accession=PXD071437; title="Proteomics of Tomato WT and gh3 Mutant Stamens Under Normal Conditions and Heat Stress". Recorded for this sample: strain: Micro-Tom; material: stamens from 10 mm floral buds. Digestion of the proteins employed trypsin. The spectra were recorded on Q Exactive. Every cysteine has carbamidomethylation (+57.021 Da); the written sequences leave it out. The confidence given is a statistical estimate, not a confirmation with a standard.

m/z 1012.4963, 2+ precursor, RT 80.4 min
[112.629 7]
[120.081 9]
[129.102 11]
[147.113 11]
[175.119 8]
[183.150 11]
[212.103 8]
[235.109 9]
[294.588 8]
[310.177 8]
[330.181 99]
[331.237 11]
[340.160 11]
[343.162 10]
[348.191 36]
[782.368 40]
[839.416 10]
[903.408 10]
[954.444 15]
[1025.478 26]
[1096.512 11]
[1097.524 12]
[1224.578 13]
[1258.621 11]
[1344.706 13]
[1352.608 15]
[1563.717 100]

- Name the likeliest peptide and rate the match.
  1) FSLLPNQQAADEELSAYK 0.90

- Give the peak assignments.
  1563.717  y14+
330.181  b3-H2O+
782.368  y14++
348.191  b3+
1025.478  y9+
954.444  y8+
1224.578  y11+
1097.524  y10+ iso1
129.102  y1-H2O+
1096.512  y10+
147.113  y1+
340.160  internal-PNQ
839.416  y7+
235.109  b2+
120.081  imm F
310.177  y2+
212.103  internal-PN

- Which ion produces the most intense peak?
  You are looking at y14+ at m/z 1563.717, which corresponds to the last 14 residues (PNQQAADEELSAYK), charge 1+.